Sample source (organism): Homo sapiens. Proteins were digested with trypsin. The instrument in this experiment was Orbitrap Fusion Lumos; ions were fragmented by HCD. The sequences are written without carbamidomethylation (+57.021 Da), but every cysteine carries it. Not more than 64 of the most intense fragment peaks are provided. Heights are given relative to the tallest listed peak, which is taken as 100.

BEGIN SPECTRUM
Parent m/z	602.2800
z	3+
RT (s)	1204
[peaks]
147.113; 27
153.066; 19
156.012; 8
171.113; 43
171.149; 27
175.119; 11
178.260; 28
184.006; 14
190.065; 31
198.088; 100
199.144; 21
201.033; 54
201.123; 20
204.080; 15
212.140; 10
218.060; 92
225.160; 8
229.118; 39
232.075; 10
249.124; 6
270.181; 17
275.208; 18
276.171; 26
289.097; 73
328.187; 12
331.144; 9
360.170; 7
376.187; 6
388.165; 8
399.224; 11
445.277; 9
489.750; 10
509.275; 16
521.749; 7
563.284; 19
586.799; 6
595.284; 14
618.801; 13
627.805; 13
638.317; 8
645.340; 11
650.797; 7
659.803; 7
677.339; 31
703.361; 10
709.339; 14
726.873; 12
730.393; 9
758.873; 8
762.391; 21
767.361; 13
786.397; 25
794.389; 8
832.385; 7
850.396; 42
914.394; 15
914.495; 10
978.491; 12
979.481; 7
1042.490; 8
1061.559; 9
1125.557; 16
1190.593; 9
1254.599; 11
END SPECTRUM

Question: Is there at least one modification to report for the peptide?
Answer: Yes. Modification(s): oxidation on M9 and oxidation on M13.

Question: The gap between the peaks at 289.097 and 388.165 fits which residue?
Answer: Subtraction gives 99.068, which matches the residue mass of valine (V) (99.068).

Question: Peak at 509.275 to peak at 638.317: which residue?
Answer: The gap comes to 129.042. The residue that fits is glutamate (E), residue mass 129.043.

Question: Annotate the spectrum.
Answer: {"147.113": "y1", "275.208": "y2", "509.275": "y4", "638.317": "y5", "767.361": "y6", "914.394": "y7", "1042.490": "y8", "521.749": "y8 2+", "595.284": "y9 2+", "659.803": "y10 2+", "709.339": "y11 2+", "758.873": "y12 2+", "794.389": "y13 2+", "218.060": "b2", "289.097": "b3", "388.165": "b4", "445.277": "y4-CH4SO", "703.361": "y6-CH4SO", "850.396": "y7-CH4SO", "978.491": "y8-CH4SO", "489.750": "y8-CH4SO 2+", "1125.557": "y9-CH4SO", "563.284": "y9-CH4SO 2+", "1254.599": "y10-CH4SO", "627.805": "y10-CH4SO 2+", "650.797": "y10-H2O 2+", "677.339": "y11-CH4SO 2+", "726.873": "y12-CH4SO 2+", "762.391": "y13-CH4SO 2+", "190.065": "a2", "360.170": "a4", "270.181": "internal AVV", "328.187": "internal VVE", "331.144": "internal CAV", "376.187": "internal VEF", "399.224": "internal AVVE"}

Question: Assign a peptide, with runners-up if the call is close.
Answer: GCAVVEFKM(+15.99)EESM(+15.99)KK 99%

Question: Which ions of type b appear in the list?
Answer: b2, b3 and b4.

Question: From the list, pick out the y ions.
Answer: y1, y2, y4, y5, y6, y7, y8, y9, y10, y11, y12 and y13.

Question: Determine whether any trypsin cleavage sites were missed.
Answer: Yes; the enzyme missed 2, after K8 and K14.